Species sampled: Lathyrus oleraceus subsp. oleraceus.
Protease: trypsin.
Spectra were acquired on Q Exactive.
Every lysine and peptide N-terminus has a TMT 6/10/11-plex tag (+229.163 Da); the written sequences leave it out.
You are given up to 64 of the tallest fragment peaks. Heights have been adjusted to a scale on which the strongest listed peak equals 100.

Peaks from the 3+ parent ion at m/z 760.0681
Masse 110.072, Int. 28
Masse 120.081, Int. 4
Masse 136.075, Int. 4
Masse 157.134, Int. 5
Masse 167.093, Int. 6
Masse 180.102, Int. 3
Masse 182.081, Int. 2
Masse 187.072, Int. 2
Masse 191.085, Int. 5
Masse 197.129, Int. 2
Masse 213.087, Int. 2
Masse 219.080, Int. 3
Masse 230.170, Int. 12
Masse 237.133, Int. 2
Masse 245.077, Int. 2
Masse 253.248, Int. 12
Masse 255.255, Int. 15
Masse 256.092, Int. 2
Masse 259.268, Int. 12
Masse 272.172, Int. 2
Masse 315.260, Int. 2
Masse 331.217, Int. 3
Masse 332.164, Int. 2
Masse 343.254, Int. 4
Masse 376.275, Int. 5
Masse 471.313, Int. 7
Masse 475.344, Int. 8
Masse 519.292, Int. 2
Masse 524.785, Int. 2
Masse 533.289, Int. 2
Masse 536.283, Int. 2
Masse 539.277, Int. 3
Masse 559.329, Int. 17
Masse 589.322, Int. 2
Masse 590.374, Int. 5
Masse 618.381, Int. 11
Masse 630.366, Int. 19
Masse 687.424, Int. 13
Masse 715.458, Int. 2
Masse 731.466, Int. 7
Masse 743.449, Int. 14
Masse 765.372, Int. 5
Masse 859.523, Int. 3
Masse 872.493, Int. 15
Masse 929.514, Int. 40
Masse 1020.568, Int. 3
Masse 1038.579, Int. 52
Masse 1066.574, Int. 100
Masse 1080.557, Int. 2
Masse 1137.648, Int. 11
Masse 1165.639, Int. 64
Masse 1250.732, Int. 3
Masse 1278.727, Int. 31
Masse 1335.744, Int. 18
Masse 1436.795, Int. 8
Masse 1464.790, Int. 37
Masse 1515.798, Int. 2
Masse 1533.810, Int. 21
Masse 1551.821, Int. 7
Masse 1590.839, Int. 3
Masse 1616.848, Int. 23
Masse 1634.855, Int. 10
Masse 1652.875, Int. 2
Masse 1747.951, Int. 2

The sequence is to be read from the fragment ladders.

The precursor at m/z 760.0681 with charge 3+ has a neutral mass of 2277.182 Da.

b ladder, starting at 1.007 for a proton, read from the N-terminus:
b1 331.217: +330.210 = T with the terminal +229.16
b3 559.329: +228.112 = possibly D + L/I, or E + V, or M + P
b4 630.366: +71.037 = A
b5 743.449: +113.083 = L/I
b6 872.493: +129.044 = E
b7 929.514: +57.021 = G
b8 1066.574: +137.060 = H
b9 1165.639: +99.065 = V
b10 1278.727: +113.088 = L/I
b11 1335.744: +57.017 = G
b12 1464.790: +129.046 = E
b13 1551.821: +87.031 = S
b14 1652.875: +101.054 = T
What is left from the last b ion to MH+ less water: 607.30 = an unassigned stretch

Combined: T[gap 228.112]ALEGHVLGEST[gap 607.30]. These steps give only the mass of each gap. Mass does not tell L from I, so L stands for either.

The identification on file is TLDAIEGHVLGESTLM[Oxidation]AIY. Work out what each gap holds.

Gap 228.112 -> LD (228.111)
Gap 607.30 -> LM[Oxidation]AIY (607.304)
Calculated mass 2277.177 Da; observed 2277.182 Da.

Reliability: 0.99
Peak labels: b8 = 1066.574, b9 = 1165.639, a8 = 1038.579, b7 = 929.514, b12 = 1464.790, b10 = 1278.727, immonium H = 110.072, b13-H2O = 1533.810, b4 = 630.366, b11 = 1335.744, b3 = 559.329, b6 = 872.493, b5 = 743.449, whole tag = 230.170, a9 = 1137.648, b14-H2O = 1634.855, a12 = 1436.795, b13 = 1551.821, internal M[Oxidation]A-CO = 191.085, immonium Y = 136.075, b1 = 331.217, internal M[Oxidation]A = 219.080, a10 = 1250.732, a5 = 715.458, y1 = 182.081, b8-H2O(2+) = 524.785, b14 = 1652.875, internal LM[Oxidation]A = 332.164, b15-H2O = 1747.951, internal HV = 237.133, internal DA = 187.072